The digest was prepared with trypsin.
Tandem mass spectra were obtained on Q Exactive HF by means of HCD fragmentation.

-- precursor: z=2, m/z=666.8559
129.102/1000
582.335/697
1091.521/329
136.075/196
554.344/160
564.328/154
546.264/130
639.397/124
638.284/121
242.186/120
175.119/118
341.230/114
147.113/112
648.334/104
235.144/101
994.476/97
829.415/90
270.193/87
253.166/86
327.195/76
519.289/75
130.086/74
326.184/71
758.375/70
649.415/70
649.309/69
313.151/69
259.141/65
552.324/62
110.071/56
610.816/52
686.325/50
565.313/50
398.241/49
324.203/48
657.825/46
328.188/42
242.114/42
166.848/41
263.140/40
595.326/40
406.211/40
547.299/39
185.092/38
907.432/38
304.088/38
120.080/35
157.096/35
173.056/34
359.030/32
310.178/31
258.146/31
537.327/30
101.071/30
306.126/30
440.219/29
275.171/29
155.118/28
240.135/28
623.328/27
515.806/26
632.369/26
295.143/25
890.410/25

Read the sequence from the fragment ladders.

The 2+ precursor at m/z 666.8559 corresponds to a neutral mass of 1331.697 Da.

In the y series, reading runs from the C-terminus and begins at water plus a proton (19.018):
y1 147.113: +128.095 = K
y2 275.171: +128.058 = Q
y3 406.211: +131.040 = M
y4 519.289: +113.078 = L/I
y5 648.334: +129.045 = E
y7 907.432: +259.098 = a gap that could be C + R, or M + Q
y8 994.476: +87.044 = S
y9 1091.521: +97.045 = P
From the end of the y ladder to the whole peptide (MH+): 241.18 = a gap that could be K + L/I

What the steps support is (241.18 Da)PS(259.098 Da)ELMQK; they leave the rest open. L = Leu or Ile.

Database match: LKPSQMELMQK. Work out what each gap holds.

LK accounts for the 241.18 gap (calc. 241.179).
QM accounts for the 259.098 gap (calc. 259.099).
Its calculated mass is 1331.694 Da, and the precursor gives 1331.697.

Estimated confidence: very strong, 99%
Fragment matches: [(101.071, "immonium Q"), (129.102, "y1-H2O"), (130.086, "y1-NH3"), (147.113, "y1"), (242.186, "b2"), (258.146, "y2-NH3"), (275.171, "y2"), (313.151, "internal-PSQ"), (406.211, "y3"), (519.289, "y4"), (546.264, "y9++"), (648.334, "y5"), (890.410, "y7-NH3"), (907.432, "y7"), (994.476, "y8"), (1091.521, "y9")]